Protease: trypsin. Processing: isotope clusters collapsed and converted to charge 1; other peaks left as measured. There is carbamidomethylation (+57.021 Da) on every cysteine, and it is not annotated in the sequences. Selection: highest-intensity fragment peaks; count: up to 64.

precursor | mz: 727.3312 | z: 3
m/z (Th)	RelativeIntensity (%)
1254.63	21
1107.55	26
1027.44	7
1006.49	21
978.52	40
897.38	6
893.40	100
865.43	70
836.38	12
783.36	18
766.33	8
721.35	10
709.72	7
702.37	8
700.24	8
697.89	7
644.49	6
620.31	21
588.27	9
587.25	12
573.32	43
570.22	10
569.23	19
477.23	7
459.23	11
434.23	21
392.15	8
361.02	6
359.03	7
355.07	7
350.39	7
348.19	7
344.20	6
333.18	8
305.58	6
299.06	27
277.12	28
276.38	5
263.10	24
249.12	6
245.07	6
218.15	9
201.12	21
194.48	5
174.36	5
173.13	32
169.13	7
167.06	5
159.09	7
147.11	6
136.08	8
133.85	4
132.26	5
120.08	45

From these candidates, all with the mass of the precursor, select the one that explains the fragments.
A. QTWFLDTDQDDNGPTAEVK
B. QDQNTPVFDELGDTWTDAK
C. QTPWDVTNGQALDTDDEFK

The answer is B.

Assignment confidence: 0.99
Fragment assignments: 147.11 y1 | 218.15 y2 | 333.18 y3 | 434.23 y4 | 620.31 y5 | 721.35 y6 | 836.38 y7 | 893.40 y8 | 1006.49 y9 | 587.25 b5 | 783.36 b7 | 201.12 y2-17 | 569.23 b5-18 | 570.22 b5-17 | 766.33 b7-17 | 1027.44 b9-18 | 263.10 internal-FD | 392.15 internal-FDE | 588.27 internal-PVFDE | 120.08 immonium F | 159.09 immonium W